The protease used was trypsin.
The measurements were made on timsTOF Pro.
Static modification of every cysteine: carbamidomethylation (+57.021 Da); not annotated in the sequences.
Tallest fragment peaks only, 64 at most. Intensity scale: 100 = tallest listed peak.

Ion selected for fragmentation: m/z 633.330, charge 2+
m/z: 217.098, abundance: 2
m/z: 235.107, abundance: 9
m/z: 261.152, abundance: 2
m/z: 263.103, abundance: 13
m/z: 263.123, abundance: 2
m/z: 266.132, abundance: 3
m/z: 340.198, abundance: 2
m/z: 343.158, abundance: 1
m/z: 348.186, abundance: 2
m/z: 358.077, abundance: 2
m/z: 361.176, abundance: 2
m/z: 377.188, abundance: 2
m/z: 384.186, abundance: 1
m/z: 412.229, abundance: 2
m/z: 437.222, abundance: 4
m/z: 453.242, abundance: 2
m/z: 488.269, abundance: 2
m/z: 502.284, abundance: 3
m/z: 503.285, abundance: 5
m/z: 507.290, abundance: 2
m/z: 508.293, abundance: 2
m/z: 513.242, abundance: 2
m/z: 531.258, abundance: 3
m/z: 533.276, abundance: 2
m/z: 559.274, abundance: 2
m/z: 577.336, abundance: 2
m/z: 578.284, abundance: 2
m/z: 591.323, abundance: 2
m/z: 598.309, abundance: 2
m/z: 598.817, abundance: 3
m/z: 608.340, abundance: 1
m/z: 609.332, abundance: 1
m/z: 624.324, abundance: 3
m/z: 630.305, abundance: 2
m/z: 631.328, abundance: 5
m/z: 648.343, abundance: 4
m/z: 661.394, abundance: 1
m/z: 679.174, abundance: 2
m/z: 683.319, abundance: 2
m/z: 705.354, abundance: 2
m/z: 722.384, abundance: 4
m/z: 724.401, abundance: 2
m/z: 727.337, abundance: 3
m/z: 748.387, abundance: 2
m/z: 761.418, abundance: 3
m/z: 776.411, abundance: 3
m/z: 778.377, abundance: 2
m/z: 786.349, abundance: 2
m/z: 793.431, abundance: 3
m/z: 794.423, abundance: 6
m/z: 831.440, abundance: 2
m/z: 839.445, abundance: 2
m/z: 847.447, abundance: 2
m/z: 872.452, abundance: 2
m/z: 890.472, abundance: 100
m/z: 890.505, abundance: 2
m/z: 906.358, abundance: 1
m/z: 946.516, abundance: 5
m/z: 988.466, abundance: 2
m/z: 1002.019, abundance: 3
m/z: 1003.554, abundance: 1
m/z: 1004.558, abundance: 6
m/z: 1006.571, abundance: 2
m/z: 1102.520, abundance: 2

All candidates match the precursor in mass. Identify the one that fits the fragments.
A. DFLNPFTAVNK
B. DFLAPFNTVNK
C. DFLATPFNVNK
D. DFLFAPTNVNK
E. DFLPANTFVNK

It is E, DFLPANTFVNK. b and y ions matched to peaks: 6 for A, 6 for B, 5 for C, 5 for D and 9 for E.

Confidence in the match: 99%
Identified fragments: 235.107 = a2, 261.152 = y2, 263.103 = b2, 348.186 = a3, 384.186 = internal PANT, 437.222 = y8-NH3(2+), 502.284 = y9(2+), 507.290 = y4, 531.258 = internal PANTF, 591.323 = y5-NH3, 608.340 = y5, 624.324 = parent-H2O(2+), 705.354 = y6-NH3, 722.384 = y6, 793.431 = y7, 872.452 = y8-H2O, 890.472 = y8, 988.466 = b9-NH3, 1003.554 = y9, 1102.520 = b10-NH3